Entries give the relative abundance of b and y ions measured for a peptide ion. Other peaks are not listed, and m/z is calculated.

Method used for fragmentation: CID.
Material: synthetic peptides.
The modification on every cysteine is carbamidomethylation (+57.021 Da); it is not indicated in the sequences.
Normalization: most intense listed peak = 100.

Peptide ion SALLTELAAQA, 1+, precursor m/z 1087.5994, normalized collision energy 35
1) 615.335  4 <b6>
2) 703.362  2 <y7>
3) 728.419  18 <b7>
4) 799.456  47 <b8>
5) 816.446  2 <y8>
6) 870.493  100 <b9>
7) 929.530  2 <y9>
8) 998.552  81 <b10>
9) 1000.567  2 <y10>

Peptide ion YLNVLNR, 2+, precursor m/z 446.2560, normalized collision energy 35
1) 175.119  5 <y1>
2) 277.155  32 <b2>
3) 289.162  9 <y2>
4) 308.182  2 <y5²⁺>
5) 364.724  2 <y6²⁺>
6) 391.198  13 <b3>
7) 402.246  39 <y3>
8) 490.266  15 <b4>
9) 501.314  16 <y4>
10) 603.350  4 <b5>
11) 615.357  100 <y5>
12) 717.393  2 <b6>
13) 728.441  3 <y6>

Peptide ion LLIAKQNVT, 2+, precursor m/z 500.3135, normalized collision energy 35
1) 227.175  25 <b2>
2) 295.169  3 <y5²⁺>
3) 340.259  11 <b3>
4) 387.229  27 <y7²⁺>
5) 391.250  5 <b7²⁺>
6) 411.297  10 <b4>
7) 440.784  100 <b8²⁺>
8) 443.771  1 <y8²⁺>
9) 461.235  2 <y4>
10) 539.392  2 <b5>
11) 589.330  10 <y5>
12) 660.367  24 <y6>
13) 667.450  2 <b6>
14) 773.452  47 <y7>
15) 781.493  7 <b7>
16) 880.561  14 <b8>

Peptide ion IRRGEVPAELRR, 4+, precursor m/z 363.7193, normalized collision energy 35
1) 175.119  12 <y1>
2) 213.650  2 <b3²⁺>
3) 222.656  100 <y3²⁺>
4) 247.817  2 <y6³⁺>
5) 270.192  4 <b2>
6) 306.682  8 <b5²⁺>
7) 322.696  1 <y5²⁺>
8) 331.220  2 <y2>
9) 342.861  4 <y9³⁺>
10) 356.217  5 <b6²⁺>
11) 371.222  7 <y6²⁺>
12) 404.743  2 <b7²⁺>
13) 420.756  6 <y7²⁺>
14) 426.294  16 <b3>
15) 440.262  13 <b8²⁺>
16) 444.304  1 <y3>
17) 446.929  2 <y11³⁺>
18) 485.277  1 <y8²⁺>
19) 504.783  70 <b9²⁺>
20) 513.788  2 <y9²⁺>
21) 561.325  1 <b10²⁺>

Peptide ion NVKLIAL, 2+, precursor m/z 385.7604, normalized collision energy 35
1) 132.102  25 <y1>
2) 203.139  22 <y2>
3) 214.119  33 <b2>
4) 316.223  2 <y3>
5) 320.213  10 <b6²⁺>
6) 328.739  2 <y6²⁺>
7) 342.214  2 <b3>
8) 429.307  3 <y4>
9) 455.298  3 <b4>
10) 557.402  100 <y5>
11) 568.382  32 <b5>
12) 639.419  72 <b6>
13) 656.471  2 <y6>

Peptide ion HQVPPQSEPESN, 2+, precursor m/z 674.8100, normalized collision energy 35
1) 220.093  2 <y2>
2) 266.125  7 <b2>
3) 365.193  35 <b3>
4) 446.188  96 <y4>
5) 462.246  1 <b4>
6) 500.746  2 <b9²⁺>
7) 559.299  2 <b5>
8) 565.267  3 <b10²⁺>
9) 575.231  4 <y5>
10) 608.783  31 <b11²⁺>
11) 662.263  12 <y6>
12) 687.357  12 <b6>
13) 774.389  4 <b7>
14) 887.374  1 <y8>
15) 903.432  100 <b8>
16) 984.427  52 <y9>
17) 1129.527  4 <b10>
18) 1216.559  1 <b11>

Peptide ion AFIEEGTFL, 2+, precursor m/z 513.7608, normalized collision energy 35
1) 219.113  20 <b2>
2) 279.170  40 <y2>
3) 332.197  12 <b3>
4) 380.218  8 <y3>
5) 437.239  56 <y4>
6) 461.239  88 <b4>
7) 566.282  96 <y5>
8) 590.282  40 <b5>
9) 647.304  8 <b6>
10) 695.325  36 <y6>
11) 748.351  48 <b7>
12) 808.409  8 <y7>
13) 895.420  100 <b8>

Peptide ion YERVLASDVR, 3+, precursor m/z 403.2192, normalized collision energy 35
1) 274.187  1 <y2>
2) 274.645  100 <b4²⁺>
3) 331.187  26 <b5²⁺>
4) 366.706  17 <b6²⁺>
5) 389.214  14 <y3>
6) 410.222  5 <b7²⁺>
7) 449.214  12 <b3>
8) 458.272  26 <y8²⁺>
9) 467.735  49 <b8²⁺>
10) 476.246  53 <y4>
11) 522.793  32 <y9²⁺>
12) 547.283  53 <y5>
13) 548.283  29 <b4>
14) 660.367  3 <y6>
15) 661.367  22 <b5>
16) 732.404  10 <b6>

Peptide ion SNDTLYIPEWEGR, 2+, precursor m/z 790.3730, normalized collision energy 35
1) 676.305  23 <y5>
2) 694.304  9 <b6>
3) 773.358  100 <y6>
4) 886.442  32 <y7>
5) 1049.505  23 <y8>

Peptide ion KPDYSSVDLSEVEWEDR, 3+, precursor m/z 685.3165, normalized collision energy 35
1) 226.155  1 <b2>
2) 290.146  19 <y2>
3) 341.182  1 <b3>
4) 367.659  2 <y5²⁺>
5) 389.193  1 <b7²⁺>
6) 417.193  6 <y6²⁺>
7) 419.188  34 <y3>
8) 446.706  3 <b8²⁺>
9) 481.714  4 <y7²⁺>
10) 503.248  11 <b9²⁺>
11) 504.245  4 <b4>
12) 525.230  11 <y8²⁺>
13) 546.764  14 <b10²⁺>
14) 581.772  7 <y9²⁺>
15) 591.277  4 <b5>
16) 605.268  98 <y4>
17) 611.285  47 <b11²⁺>
18) 639.286  9 <y10²⁺>
19) 660.820  75 <b12²⁺>
20) 678.309  2 <b6>
21) 725.341  83 <b13²⁺>
22) 732.336  4 <y12²⁺>
23) 734.310  100 <y5>
24) 775.852  2 <y13²⁺>
25) 777.378  8 <b7>
26) 818.380  28 <b14²⁺>
27) 833.379  57 <y6>
28) 857.384  3 <y14²⁺>
29) 882.902  43 <b15²⁺>
30) 892.405  12 <b8>
31) 914.897  3 <y15²⁺>
32) 940.415  24 <b16²⁺>
33) 962.421  20 <y7>
34) 963.424  11 <y16²⁺>
35) 1005.489  10 <b9>
36) 1049.453  17 <y8>
37) 1092.521  5 <b10>
38) 1221.563  13 <b11>
39) 1320.632  3 <b12>